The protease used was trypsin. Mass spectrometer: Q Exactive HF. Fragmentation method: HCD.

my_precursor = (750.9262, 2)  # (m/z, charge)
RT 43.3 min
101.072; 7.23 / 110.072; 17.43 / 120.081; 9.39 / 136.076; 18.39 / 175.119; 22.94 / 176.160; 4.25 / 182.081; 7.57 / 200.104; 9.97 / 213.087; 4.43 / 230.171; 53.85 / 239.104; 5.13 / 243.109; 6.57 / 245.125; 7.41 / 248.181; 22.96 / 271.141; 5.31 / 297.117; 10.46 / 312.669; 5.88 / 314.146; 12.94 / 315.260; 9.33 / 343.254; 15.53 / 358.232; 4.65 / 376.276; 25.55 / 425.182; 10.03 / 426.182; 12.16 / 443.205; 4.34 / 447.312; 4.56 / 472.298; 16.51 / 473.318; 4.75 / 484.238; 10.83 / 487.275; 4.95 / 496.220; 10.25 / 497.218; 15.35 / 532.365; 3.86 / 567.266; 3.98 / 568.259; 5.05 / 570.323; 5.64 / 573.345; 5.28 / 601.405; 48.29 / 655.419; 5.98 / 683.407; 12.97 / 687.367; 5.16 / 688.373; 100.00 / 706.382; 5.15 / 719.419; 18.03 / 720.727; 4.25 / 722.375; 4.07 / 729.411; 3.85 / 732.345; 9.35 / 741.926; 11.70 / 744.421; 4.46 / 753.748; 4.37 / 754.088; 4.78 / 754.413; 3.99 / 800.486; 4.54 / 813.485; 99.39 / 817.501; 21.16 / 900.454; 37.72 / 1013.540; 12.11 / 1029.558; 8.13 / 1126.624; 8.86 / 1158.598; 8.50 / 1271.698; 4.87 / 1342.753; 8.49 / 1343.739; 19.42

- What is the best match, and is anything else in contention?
  1) (+229.16)-LETDPDIIISR	firm

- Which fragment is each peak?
  b4 = 688.37; y7 = 813.49; cleaved tag = 230.17; y5 = 601.41; b6 = 900.45; y1 = 175.12; b2 = 472.30; b1 = 343.25; b7 = 1013.54; precursor-H2O^2+ = 741.93; a1 = 315.26; b8 = 1126.62; y10 = 1158.60; y9 = 1029.56; y2-NH3 = 245.13; b3 = 573.35; int. DP = 213.09

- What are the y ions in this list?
  y1, y5, y7, y9 and y10.